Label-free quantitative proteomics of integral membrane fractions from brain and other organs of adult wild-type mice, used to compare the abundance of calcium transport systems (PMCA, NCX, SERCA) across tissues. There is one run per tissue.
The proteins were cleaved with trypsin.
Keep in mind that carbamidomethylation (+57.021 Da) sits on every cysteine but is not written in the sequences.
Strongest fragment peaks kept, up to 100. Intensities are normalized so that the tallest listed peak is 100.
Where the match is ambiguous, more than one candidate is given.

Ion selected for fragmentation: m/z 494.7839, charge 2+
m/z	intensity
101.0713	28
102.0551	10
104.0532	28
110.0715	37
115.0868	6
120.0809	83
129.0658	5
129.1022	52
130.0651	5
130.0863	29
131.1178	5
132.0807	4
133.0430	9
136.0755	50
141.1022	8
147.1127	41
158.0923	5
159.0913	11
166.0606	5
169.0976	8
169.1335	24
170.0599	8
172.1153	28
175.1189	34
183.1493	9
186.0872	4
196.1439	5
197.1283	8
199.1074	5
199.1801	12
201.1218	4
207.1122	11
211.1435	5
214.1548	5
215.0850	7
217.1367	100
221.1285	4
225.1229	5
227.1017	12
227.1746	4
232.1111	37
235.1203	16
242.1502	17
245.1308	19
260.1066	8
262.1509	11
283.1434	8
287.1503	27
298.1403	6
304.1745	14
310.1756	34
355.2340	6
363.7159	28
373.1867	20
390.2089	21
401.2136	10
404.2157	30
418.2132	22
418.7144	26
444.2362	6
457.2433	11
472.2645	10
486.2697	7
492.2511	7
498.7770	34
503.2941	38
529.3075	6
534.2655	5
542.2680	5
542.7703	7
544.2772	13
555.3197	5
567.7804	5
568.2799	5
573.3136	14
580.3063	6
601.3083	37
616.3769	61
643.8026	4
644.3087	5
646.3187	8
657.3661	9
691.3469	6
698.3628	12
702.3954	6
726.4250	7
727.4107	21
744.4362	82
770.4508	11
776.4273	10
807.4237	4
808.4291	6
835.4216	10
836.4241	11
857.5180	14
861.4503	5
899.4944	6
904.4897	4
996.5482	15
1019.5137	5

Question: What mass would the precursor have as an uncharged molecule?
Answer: The m/z less the proton mass (1.00728), all multiplied by 2, is 987.553 Da.

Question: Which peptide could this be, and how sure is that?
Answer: MLQLIQSR, probability 99%

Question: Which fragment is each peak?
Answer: 101.07: Q immonium, 104.05: M immonium, 158.09: y1-NH3+, 175.12: y1+, 217.14: a2+, 245.13: b2+, 262.15: y2+, 355.23: internal LQL, 363.72: y6-H2O++, 373.19: b3+, 390.21: y3+, 486.27: b4+, 503.29: y4+, 616.38: y5+, 726.43: y6-H2O+, 727.41: b6+, 744.44: y6+, 857.52: y7+
Looks chimeric with: FRPAEPHFTSDGSSFYK (4+, m/z 493.98): 147.11: y1+, 304.17: b2+, 310.18: y2+, 457.24: y3+, 472.26: b4+, 544.28: y4+, 601.31: b5+, 698.36: b6+, 835.42: b7+